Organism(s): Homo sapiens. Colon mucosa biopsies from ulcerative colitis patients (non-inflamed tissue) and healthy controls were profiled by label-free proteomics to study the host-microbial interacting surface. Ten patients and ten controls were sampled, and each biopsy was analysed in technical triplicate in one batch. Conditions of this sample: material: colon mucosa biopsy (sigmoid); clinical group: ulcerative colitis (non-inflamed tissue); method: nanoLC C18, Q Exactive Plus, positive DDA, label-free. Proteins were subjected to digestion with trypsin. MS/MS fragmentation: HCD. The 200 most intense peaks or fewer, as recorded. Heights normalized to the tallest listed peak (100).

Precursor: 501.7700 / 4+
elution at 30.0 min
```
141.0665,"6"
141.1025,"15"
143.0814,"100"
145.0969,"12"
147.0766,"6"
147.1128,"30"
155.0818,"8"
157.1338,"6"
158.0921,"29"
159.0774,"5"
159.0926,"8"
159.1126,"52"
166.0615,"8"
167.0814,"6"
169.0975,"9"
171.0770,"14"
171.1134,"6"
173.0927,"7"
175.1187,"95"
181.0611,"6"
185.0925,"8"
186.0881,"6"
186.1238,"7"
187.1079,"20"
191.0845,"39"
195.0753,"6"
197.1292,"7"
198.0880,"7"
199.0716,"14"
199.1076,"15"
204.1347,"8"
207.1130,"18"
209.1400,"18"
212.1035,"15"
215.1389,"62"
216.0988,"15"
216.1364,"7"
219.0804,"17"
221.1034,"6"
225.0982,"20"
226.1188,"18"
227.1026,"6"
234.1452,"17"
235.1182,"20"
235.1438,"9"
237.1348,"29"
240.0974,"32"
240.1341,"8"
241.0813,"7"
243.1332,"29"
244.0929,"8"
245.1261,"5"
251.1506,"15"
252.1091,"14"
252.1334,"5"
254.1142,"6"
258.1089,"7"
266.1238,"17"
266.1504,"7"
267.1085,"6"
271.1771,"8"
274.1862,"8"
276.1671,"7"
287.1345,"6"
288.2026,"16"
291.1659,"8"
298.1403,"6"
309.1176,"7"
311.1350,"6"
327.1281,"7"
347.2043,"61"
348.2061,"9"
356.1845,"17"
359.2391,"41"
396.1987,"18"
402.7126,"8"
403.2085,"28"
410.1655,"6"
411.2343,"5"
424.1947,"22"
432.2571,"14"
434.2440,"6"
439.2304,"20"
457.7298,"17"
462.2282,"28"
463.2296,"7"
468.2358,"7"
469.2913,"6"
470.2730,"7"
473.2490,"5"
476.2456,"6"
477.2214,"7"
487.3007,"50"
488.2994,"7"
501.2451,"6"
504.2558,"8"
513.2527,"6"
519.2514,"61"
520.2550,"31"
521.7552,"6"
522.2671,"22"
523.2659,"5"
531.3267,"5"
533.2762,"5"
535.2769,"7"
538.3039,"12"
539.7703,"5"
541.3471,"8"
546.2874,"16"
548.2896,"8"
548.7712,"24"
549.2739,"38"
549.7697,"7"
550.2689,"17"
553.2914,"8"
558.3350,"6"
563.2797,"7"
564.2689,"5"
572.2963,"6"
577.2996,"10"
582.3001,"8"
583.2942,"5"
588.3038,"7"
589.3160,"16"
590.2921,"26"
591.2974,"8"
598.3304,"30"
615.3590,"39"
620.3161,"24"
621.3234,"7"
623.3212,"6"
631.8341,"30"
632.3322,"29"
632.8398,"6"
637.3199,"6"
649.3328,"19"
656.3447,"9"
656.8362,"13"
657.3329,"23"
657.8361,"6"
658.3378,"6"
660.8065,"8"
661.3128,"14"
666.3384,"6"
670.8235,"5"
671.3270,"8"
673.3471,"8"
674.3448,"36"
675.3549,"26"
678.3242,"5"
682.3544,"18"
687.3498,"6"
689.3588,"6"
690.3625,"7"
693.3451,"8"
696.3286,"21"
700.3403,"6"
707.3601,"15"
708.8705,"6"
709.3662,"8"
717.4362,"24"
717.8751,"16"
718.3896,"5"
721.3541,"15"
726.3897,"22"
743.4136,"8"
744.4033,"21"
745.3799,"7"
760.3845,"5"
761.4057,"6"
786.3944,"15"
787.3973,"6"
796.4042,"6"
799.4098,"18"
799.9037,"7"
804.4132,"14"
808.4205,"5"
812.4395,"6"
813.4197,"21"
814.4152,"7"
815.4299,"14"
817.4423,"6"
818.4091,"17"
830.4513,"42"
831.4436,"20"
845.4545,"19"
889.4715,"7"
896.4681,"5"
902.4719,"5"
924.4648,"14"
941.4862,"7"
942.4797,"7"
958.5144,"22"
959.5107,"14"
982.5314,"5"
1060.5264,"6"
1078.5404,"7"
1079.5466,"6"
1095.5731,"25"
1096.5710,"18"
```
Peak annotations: 175.1187: y(1) +R; 288.2026: y(2) +L; 359.2391: y(3) +A; 487.3007: y(4) +Q; 615.3590: y(5) +Q; 743.4136: y(6) +Q; 830.4513: y(7) +S; 958.5144: y(8) +Q; 1095.5731: y(9) +H; 548.2896: y(9)^2+; 473.2490: y(16)^4+; 243.1332: b(2) +LE; 158.0921: y(1)-NH3; 271.1771: y(2)-NH3; 469.2913: y(4)-H2O; 470.2730: y(4)-NH3; 598.3304: y(5)-NH3; 726.3897: y(6)-NH3; 812.4395: y(7)-H2O; 813.4197: y(7)-NH3; 941.4862: y(8)-NH3; 1078.5404: y(9)-NH3; 539.7703: y(9)-NH3^2+; 589.3160: y(10)-NH3^2+; 657.3329: y(11)-H2O^2+; 808.4205: y(14)-NH3^2+; 396.1987: b(7)-H2O^2+; 215.1389: a(2); 439.2304: internal-STLH; 488.2994: y(4) isotope; 657.8361: y(11)-H2O^2+ isotope; 658.3378: y(11)-H2O^2+ 2nd isotope; 959.5107: y(8) isotope; 1079.5466: y(9)-NH3 isotope; 1096.5710: y(9) isotope
Call: LEQSTLHVHQSQQQALR at M+1
Probability correct: 90%
Next best: none close
Modified residues: none
Theoretical neutral mass: 2002.0344 Da
Backbone bonds with an ion: 11 of 16
Taxon: Homo sapiens
Measured neutral mass: 2003.051 Da (M+1 peak)
Residues whose order the peaks leave open: Q3-V8